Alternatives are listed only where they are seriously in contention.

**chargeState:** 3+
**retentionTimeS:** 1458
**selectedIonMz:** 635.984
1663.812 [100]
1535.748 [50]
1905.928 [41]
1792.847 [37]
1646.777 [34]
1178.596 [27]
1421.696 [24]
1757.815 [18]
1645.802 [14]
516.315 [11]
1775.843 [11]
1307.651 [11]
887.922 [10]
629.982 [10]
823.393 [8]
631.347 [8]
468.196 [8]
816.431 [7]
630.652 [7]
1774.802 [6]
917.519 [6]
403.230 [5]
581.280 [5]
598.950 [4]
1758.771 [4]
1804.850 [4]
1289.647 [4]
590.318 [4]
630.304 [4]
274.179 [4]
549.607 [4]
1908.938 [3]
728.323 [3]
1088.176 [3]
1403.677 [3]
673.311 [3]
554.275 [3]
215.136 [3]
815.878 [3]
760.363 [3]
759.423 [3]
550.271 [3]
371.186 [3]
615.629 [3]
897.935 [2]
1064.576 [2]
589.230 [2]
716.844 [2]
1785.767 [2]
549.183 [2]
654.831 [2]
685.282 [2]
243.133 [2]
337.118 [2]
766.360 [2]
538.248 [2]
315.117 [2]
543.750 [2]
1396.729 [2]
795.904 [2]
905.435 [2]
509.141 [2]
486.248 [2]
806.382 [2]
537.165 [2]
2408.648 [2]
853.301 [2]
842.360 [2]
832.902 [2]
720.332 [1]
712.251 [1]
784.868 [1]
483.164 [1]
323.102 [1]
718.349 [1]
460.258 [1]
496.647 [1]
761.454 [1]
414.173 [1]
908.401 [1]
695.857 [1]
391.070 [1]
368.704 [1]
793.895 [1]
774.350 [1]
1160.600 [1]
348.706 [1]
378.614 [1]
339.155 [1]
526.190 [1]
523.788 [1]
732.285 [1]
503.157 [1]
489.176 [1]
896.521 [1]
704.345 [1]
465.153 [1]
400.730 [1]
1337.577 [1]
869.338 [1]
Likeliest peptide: IEQNNEGGFTGKDIEVR
How sure: very strong
Elemental formula: C80H128N24O30 | Calculated mass: 1904.9228 Da | Backbone bonds with an ion: 12 of 16 | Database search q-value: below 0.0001 | From protein: DUF4249 domain-containing protein (SAMN05444388_10681, A0A1M5PXD9) | Residues: 134-150 | Taxon: Flavobacterium johnsoniae
Peak labels: 403.230 y3, 516.315 y4, 631.347 y5, 759.423 y6, 917.519 y8, 1064.576 y9, 1178.596 y11, 1307.651 y12, 1421.696 y13, 1535.748 y14, 1663.812 y15, 1792.847 y16, 243.133 b2, 371.186 b3, 728.323 b6, 842.360 b8, 523.788 y9-H2O 2+, 1160.600 y11-H2O, 1289.647 y12-H2O, 1403.677 y13-H2O, 1645.802 y15-H2O, 1646.777 y15-NH3, 823.393 y15-H2O 2+, 1774.802 y16-H2O, 1775.843 y16-NH3, 887.922 y16-H2O 2+, 215.136 a2, 629.982 precursor-H2O 3+, 630.304 precursor-NH3 3+, 1905.928 precursor

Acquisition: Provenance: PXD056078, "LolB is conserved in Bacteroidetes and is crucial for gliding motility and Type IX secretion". organism=Flavobacterium johnsoniae. The proteins were cleaved with trypsin. The instrument used was timsTOF Pro.